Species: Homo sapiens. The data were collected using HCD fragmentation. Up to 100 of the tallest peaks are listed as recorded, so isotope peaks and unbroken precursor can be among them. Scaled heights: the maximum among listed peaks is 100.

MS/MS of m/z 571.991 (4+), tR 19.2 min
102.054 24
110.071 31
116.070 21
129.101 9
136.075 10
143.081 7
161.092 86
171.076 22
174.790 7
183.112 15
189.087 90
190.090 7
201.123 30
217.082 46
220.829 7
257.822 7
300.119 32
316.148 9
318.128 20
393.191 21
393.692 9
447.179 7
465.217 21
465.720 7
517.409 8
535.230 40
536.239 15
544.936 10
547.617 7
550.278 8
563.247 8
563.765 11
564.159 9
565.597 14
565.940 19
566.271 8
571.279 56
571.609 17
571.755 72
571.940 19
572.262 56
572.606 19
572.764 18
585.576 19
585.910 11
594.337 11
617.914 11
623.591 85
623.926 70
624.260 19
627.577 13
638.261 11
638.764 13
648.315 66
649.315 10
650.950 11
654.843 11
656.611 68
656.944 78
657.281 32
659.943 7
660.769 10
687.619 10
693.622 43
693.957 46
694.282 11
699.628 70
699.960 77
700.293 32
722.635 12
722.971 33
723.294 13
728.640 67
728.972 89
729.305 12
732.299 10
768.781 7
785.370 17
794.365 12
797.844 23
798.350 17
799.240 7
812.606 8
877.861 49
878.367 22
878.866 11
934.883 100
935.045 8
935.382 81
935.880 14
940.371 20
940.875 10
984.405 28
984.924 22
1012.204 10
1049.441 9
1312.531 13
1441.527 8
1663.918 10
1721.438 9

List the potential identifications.
TSEVNC(cam)YRC(cam)GESGHLAREC(cam) (almost certain)

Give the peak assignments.
934.883 -> y15^2+ | 189.087 -> b2 | 728.972 -> y18^3+ M+1 | 161.092 -> a2 | 623.591 -> y15^3+ | 935.382 -> y15^2+ M+1 | 656.944 -> y16^3+ M+1 | 699.960 -> y17^3+ M+1 | 699.628 -> y17^3+ | 623.926 -> y15^3+ M+1 | 656.611 -> y16^3+ | 728.640 -> y18^3+ | 648.315 -> y5 | 877.861 -> y14^2+ | 217.082 -> internal SE | 535.230 -> y4 | 300.119 -> b3-H2O | 700.293 -> y17^3+ M+2 | 657.281 -> y16^3+ M+2 | 110.071 -> H immonium | 984.405 -> y16^2+ | 102.054 -> E immonium | 797.844 -> y13^2+ | 878.367 -> y14^2+ M+1 | 171.076 -> b2-H2O | 393.191 -> y6^2+ | 465.217 -> y8^2+ | 318.128 -> b3 | 624.260 -> y15^3+ M+2 | 585.576 -> y14^3+ | 785.370 -> y6 | 798.350 -> y13^2+ M+1 | 935.880 -> y15^2+ M+2 | 638.764 -> y11^2+ M+1 | 729.305 -> y18^3+ M+2 | 585.910 -> y14^3+ M+1 | 638.261 -> y11^2+ | 878.866 -> y14^2+ M+2 | 649.315 -> y5 M+1 | 136.075 -> Y immonium | 393.692 -> y6^2+ M+1 | 316.148 -> y5-NH3^2+ | 190.090 -> b2 M+1 | 465.720 -> y8^2+ M+1